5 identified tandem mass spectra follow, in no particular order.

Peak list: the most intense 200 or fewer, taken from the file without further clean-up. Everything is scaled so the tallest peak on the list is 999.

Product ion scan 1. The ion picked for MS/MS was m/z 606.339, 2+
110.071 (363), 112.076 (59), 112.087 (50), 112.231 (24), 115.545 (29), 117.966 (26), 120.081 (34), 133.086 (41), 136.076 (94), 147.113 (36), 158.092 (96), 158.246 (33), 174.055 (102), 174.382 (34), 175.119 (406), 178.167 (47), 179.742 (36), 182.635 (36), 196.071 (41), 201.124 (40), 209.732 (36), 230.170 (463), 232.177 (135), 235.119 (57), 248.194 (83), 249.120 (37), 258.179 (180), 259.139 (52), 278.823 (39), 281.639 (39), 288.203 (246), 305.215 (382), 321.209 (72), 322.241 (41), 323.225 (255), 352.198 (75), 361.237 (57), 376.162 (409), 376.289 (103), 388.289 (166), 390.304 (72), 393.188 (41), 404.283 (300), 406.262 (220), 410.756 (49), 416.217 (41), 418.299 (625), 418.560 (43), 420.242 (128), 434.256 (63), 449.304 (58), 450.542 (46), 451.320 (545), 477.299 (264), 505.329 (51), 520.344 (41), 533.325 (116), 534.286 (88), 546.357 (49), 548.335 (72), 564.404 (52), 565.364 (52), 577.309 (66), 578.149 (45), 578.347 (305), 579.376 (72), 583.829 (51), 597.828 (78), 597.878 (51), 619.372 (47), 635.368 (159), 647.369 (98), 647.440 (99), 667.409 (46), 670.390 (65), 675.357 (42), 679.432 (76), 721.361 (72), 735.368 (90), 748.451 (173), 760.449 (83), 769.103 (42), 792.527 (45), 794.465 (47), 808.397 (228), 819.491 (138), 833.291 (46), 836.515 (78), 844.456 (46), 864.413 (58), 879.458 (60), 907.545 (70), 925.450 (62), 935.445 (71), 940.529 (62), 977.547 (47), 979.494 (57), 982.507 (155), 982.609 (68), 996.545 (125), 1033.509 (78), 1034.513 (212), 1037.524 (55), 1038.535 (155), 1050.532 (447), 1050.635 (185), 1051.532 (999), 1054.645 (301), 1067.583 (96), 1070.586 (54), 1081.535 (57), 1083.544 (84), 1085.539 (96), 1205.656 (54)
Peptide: [+304.2071]-VSGSLAW[+31.9898]R (probable, 90%)
Modified residues: a TMTpro tag on the N-terminus and dioxidation on W7 | Explained intensity: 21% | Bond coverage: 7 of 7 | Order taken from the database: none
Peaks accounted for: 112.087 -> immonium R-NH3; 158.092 -> y1-NH3; 175.119 -> y1; 305.215 -> cleaved tag; 376.162 -> y2-NH3; 376.289 -> a1; 393.188 -> y2; 404.283 -> b1; 520.344 -> a3; 548.335 -> b3; 577.309 -> y4; 597.828 -> prec-NH3²⁺; 635.368 -> b4; 721.361 -> y6; 748.451 -> b5; 808.397 -> y7; 819.491 -> b6

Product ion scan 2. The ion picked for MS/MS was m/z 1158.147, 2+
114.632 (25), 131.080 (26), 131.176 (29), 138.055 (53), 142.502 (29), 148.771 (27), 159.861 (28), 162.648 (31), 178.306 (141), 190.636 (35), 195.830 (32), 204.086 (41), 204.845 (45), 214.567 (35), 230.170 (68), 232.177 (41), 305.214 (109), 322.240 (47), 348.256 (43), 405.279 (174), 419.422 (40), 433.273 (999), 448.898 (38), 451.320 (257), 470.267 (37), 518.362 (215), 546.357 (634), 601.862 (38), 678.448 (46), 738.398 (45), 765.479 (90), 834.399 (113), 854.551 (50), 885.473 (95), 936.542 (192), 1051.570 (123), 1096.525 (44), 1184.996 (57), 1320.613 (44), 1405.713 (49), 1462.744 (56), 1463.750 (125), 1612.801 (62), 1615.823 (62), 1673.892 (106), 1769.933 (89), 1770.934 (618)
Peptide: [+304.2071]-QIPPLGPQEN[+0.9840]GNSGGIK[+304.2071] (confident, 99%)
Modified residues: a TMTpro tag on the N-terminus, deamidation on N10 and a TMTpro tag on K17 | Explained intensity: 58% | Bond coverage: 9 of 16 | Order taken from the database: P3-L5, P7-E9, G11-N12, G14-I16
Peaks accounted for: 305.214 -> cleaved tag; 405.279 -> a1; 433.273 -> b1; 451.320 -> y1; 518.362 -> a2; 546.357 -> b2; 678.448 -> y4; 765.479 -> y5; 885.473 -> y15²⁺; 936.542 -> y7; 1051.570 -> y8; 1405.713 -> y11; 1462.744 -> y12; 1769.933 -> y15

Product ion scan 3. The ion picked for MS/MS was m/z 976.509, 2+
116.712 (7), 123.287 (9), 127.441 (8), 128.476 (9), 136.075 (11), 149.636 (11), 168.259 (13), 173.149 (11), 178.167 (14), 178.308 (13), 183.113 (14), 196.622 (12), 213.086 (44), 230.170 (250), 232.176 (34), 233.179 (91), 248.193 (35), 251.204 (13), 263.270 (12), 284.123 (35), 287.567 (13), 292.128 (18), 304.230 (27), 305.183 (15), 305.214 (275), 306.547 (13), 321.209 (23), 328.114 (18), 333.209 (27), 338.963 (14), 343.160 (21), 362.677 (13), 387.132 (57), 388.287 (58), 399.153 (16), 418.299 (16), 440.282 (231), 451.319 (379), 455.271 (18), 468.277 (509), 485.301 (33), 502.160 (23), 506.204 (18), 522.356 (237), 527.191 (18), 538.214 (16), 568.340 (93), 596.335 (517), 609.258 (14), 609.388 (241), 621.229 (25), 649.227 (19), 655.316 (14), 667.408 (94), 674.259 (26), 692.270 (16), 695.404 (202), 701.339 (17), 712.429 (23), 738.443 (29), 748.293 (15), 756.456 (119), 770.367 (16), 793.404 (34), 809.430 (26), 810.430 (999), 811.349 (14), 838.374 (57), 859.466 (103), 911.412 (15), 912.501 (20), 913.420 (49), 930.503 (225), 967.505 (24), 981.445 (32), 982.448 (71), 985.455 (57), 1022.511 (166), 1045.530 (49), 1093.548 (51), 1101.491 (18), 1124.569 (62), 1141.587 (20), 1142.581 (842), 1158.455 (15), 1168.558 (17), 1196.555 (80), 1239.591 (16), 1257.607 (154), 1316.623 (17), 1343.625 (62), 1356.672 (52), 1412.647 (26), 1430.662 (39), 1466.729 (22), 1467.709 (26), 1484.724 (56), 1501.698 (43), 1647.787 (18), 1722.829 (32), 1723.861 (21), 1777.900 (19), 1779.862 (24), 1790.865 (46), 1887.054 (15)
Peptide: [+304.2071]-YQVDPDACFSAK[+304.2071] (probable, 90%)
Peaks accounted for: 136.075 -> immonium Y; 213.086 -> int DP; 284.123 -> int PDA; 305.214 -> cleaved tag; 328.114 -> int DPD; 343.160 -> int QVD; 387.132 -> int PDAC; 399.153 -> int DPDA; 440.282 -> a1; 451.319 -> y1; 468.277 -> b1; 522.356 -> y2; 568.340 -> a2; 596.335 -> b2; 609.388 -> y3; 621.229 -> int PDACFS; 667.408 -> a3; 695.404 -> b3; 738.443 -> y4-H2O; 756.456 -> y4; 793.404 -> b4-NH3; 810.430 -> b4; 859.466 -> y5; 930.503 -> y6; 967.505 -> prec-H2O²⁺; 1022.511 -> b6; 1045.530 -> y7; 1093.548 -> b7; 1124.569 -> y8-H2O; 1142.581 -> y8; 1168.558 -> a8; 1196.555 -> b8; 1239.591 -> y9-H2O; 1257.607 -> y9; 1343.625 -> b9; 1356.672 -> y10; 1412.647 -> b10-H2O; 1430.662 -> b10; 1466.729 -> y11-H2O; 1467.709 -> y11-NH3; 1484.724 -> y11; 1501.698 -> b11

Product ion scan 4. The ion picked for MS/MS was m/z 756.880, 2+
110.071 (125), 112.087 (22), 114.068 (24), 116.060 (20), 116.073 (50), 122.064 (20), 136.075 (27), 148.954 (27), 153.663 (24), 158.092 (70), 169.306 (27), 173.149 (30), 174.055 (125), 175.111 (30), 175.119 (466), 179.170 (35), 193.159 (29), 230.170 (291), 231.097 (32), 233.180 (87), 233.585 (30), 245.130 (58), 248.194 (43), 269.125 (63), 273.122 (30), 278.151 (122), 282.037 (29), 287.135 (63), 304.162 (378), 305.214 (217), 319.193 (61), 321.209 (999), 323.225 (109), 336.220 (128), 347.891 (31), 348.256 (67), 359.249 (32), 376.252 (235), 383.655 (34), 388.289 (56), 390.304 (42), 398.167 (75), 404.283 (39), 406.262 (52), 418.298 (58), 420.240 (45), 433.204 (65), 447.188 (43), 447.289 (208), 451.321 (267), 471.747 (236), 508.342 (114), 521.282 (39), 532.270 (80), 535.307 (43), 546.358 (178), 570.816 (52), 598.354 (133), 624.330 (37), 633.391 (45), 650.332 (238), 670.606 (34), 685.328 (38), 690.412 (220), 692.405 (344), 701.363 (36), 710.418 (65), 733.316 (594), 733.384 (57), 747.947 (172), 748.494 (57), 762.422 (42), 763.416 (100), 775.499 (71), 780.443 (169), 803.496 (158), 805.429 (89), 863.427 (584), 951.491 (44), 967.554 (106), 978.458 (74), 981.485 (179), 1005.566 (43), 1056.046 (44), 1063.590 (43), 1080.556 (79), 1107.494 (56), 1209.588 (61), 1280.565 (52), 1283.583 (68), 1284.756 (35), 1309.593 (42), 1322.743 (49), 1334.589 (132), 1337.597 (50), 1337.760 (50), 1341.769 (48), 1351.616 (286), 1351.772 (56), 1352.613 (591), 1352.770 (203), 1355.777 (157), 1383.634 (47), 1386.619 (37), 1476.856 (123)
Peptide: [+304.2071]-TEDLW[+31.9898]VEER (probable, 90%)
Modified residues: a TMTpro tag on the N-terminus and dioxidation on W5 | Explained intensity: 29% | Bond coverage: 8 of 8 | Order taken from the database: none
Peaks accounted for: 112.087 -> immonium R-NH3; 158.092 -> y1-NH3; 175.119 -> y1; 287.135 -> y2-NH3; 304.162 -> y2; 305.214 -> cleaved tag; 406.262 -> b1; 433.204 -> y3; 447.188 -> int DLW[+31.9898]; 532.270 -> y4; 535.307 -> b2; 650.332 -> b3; 733.316 -> y5-NH3; 763.416 -> b4; 863.427 -> y6; 978.458 -> y7; 981.485 -> b5; 1080.556 -> b6; 1107.494 -> y8; 1209.588 -> b7

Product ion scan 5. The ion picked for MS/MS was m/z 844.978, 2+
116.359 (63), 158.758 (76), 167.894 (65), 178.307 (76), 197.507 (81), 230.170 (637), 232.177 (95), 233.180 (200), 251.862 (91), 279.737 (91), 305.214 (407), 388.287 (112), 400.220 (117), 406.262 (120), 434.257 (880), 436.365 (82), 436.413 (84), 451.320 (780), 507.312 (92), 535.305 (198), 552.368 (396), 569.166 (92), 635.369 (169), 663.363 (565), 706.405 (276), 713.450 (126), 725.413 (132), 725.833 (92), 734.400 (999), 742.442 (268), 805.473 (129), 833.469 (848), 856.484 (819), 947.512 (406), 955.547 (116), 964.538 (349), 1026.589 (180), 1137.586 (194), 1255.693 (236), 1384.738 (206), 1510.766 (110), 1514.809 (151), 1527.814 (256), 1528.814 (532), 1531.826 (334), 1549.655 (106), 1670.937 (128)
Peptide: [+304.2071]-ETQAVNW[+3.9949]TK[+304.2071] (probable, 90%)
Modified residues: a TMTpro tag on the N-terminus, oxidation to kynurenine on W7 and a TMTpro tag on K9 | Explained intensity: 66% | Bond coverage: 8 of 8 | Order taken from the database: none
Peaks accounted for: 305.214 -> cleaved tag; 400.220 -> int TQAV; 406.262 -> a1; 434.257 -> b1; 451.320 -> y1; 507.312 -> a2; 535.305 -> b2; 552.368 -> y2; 635.369 -> a3; 663.363 -> b3; 706.405 -> a4; 725.413 -> y3-NH3; 734.400 -> b4; 742.442 -> y3; 805.473 -> a5; 833.469 -> b5; 856.484 -> y4; 947.512 -> b6; 955.547 -> y5; 1026.589 -> y6; 1137.586 -> b7; 1255.693 -> y8

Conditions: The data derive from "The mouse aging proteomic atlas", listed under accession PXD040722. Species: Mus musculus. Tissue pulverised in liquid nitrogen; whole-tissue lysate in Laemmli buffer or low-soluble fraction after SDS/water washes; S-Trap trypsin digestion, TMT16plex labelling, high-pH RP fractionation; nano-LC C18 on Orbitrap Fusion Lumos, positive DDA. Proteolytic enzyme: trypsin. Instrument = Orbitrap Fusion Lumos.